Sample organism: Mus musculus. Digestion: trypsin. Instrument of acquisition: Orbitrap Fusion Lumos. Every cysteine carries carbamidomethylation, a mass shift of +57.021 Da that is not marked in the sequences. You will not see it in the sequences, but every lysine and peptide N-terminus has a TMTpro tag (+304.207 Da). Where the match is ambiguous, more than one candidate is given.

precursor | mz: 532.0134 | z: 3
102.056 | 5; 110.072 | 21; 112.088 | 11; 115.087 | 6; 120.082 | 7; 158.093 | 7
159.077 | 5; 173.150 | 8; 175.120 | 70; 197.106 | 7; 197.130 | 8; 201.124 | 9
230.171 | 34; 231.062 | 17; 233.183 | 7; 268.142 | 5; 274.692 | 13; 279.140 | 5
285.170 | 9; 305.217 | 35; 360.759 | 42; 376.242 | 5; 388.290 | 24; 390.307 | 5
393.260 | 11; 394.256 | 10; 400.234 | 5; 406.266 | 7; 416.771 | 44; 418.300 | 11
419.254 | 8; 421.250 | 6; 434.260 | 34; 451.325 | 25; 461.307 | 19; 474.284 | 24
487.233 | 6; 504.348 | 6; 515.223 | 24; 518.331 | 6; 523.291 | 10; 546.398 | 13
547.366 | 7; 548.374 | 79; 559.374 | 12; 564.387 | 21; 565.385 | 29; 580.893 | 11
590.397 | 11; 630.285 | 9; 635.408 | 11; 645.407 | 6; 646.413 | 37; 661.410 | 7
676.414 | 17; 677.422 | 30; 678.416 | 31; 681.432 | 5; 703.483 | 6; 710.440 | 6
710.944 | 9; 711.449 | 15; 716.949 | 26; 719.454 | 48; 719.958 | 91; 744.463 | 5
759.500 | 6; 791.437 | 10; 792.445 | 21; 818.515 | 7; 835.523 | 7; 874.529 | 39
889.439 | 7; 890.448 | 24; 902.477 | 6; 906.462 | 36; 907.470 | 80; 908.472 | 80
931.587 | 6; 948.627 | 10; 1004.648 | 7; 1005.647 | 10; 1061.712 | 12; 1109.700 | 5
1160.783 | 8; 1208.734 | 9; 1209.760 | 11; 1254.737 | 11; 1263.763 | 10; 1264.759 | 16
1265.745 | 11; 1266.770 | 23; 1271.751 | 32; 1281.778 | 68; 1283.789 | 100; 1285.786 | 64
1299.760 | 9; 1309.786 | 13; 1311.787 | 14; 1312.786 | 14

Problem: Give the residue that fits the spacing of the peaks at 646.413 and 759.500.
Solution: The gap equals 113.087 and corresponds to leucine or isoleucine (L/I), which has a residue mass of 113.084.

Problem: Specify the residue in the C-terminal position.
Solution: Arginine [R].

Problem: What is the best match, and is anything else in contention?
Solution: EVLLDIKR (99%)

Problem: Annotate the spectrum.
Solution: Imm-E 102.056 | Imm-R-NH3 112.088 | y1-NH3 158.093 | y1 175.120 | whole tag 305.217 | y3(2+) 360.759 | a1 406.266 | b1 434.260 | y7(2+) 580.893 | y2-NH3 590.397 | b3 646.413 | y3-NH3 703.483 | b4 759.500 | y4-NH3 818.515 | y4 835.523 | b5 874.529 | y5-NH3 931.587 | y5 948.627 | y6 1061.712 | y7 1160.783

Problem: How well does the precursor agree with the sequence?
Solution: A theoretical m/z of 532.0110 puts the error at +4.6 ppm.